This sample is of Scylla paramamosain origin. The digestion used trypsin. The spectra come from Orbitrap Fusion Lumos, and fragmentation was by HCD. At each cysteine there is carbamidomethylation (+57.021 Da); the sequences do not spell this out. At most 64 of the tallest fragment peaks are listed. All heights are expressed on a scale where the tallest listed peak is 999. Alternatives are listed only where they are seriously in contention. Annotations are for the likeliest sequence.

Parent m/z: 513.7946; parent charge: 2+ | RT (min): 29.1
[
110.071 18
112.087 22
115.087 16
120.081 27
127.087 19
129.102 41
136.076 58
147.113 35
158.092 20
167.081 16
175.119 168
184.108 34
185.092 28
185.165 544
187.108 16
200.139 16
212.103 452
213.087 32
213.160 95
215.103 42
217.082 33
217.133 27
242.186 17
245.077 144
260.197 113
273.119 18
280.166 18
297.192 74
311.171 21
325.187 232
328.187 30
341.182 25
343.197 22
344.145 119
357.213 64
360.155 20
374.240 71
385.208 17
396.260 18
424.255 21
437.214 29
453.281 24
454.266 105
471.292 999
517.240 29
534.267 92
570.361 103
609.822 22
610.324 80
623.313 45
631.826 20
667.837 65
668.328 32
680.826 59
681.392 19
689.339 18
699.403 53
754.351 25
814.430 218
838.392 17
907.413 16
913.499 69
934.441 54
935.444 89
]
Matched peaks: 147.113 y1 +K, 260.197 y2 +I, 374.240 y3 +N, 471.292 y4 +P, 570.361 y5 +V, 699.403 y6 +E, 814.430 y7 +D, 913.499 y8 +V, 213.160 b2 +IV, 328.187 b3 +D, 129.102 y1-H2O, 242.186 y2-H2O, 357.213 y3-NH3, 453.281 y4-H2O, 454.266 y4-NH3, 681.392 y6-H2O, 185.165 a2, 184.108 int(PN-CO), 187.108 int(VD-CO), 212.103 int(PN), 215.103 int(VD), 217.082 int(DE-CO), 245.077 int(DE), 311.171 int(VPN), 325.187 int(PNI), 344.145 int(VDE), 424.255 int(VPNI)
Match: IVDEVPNIK
Confidence: 99%
Modified residues: none; Formula: C46H79N11O15; Calculated mass: 1025.5757 Da; Precursor mass error: -1.0 ppm; Explained intensity: 73%; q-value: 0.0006; Residues the ladder does not order: none